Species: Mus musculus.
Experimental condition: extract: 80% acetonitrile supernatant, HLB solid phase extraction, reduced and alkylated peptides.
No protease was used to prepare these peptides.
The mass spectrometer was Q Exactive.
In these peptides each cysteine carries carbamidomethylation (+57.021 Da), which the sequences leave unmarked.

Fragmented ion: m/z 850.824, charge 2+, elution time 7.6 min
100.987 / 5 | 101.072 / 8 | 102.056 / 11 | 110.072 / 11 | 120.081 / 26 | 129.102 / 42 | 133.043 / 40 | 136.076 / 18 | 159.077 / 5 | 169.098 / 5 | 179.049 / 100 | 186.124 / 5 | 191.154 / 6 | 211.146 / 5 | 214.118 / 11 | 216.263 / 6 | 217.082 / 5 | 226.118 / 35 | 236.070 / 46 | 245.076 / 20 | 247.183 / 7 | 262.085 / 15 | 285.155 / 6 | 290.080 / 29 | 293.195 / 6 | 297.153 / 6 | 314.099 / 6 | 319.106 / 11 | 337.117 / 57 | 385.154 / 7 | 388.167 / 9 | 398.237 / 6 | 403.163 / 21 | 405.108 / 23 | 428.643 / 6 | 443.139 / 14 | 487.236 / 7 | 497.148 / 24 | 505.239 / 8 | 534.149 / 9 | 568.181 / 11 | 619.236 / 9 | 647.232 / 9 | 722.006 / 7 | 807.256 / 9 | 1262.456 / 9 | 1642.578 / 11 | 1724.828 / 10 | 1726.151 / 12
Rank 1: DECELCINVACTGC (99%)
Theoretical neutral mass: 1699.6310 Da
Share of listed intensity explained: 65%
Bond coverage: 10 of 13
From protein: Guanylate cyclase activator 2B (Guca2b, O09051)
Residues: 93-106
Species: Mus musculus
Measured neutral mass: 1699.633 Da
Stretches of unproven order: D1-E2, I7-V9
Peak annotations:
- y1, 179.049
- y3, 337.117
- y2, 236.070
- immonium C(cam), 133.043
- internal EC, 290.080
- y4, 497.148
- b3, 405.108
- internal CEL, 403.163
- b2, 245.076
- internal CT, 262.085
- internal NV, 214.118
- y3-H2O, 319.106
- immonium E, 102.056
- y5, 568.181
- b4, 534.149
- b5, 647.232
- b6, 807.256
- a5, 619.236
- internal CIN, 388.167
- internal CINV, 487.236
- internal CEL-H2O, 385.154
- internal NVA, 285.155
- internal INVA, 398.237
- internal TG, 159.077
- a2, 217.082
- internal NV-CO, 186.124